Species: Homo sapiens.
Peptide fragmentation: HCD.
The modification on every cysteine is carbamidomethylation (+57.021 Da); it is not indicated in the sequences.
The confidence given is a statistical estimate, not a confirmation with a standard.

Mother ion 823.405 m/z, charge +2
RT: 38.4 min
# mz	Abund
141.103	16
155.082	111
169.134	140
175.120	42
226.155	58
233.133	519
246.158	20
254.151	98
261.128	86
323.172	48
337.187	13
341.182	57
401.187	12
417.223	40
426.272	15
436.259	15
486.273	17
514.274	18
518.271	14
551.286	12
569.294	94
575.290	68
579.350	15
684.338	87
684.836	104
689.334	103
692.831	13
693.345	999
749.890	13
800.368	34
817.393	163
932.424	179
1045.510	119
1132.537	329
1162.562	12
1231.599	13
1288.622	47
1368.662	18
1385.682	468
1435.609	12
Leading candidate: M[Oxidation]IPGVSLDQNGTGNAR, probability 0.99
Formula: C66H112N22O25S; Theoretical neutral mass: 1644.7890 Da; Explained intensity: 91%; Bonds covered: 14 of 15
Labelled peaks: int PG = 155.082, y1 = 175.120, a2 = 233.133, y2 = 246.158, int PGV = 254.151, b2 = 261.128, int PGVS = 341.182, y4 = 417.223, a5 = 486.273, b5 = 514.274, y5 = 518.271, int PGVSLD = 569.294, y6 = 575.290, y14-18(2+) = 684.338, y14-17(2+) = 684.836, y7 = 689.334, y14(2+) = 693.345, y15(2+) = 749.890, y8-17 = 800.368, y8 = 817.393, y9 = 932.424, y10 = 1045.510, y11 = 1132.537, y12 = 1231.599, y13 = 1288.622, y14-17 = 1368.662, y14 = 1385.682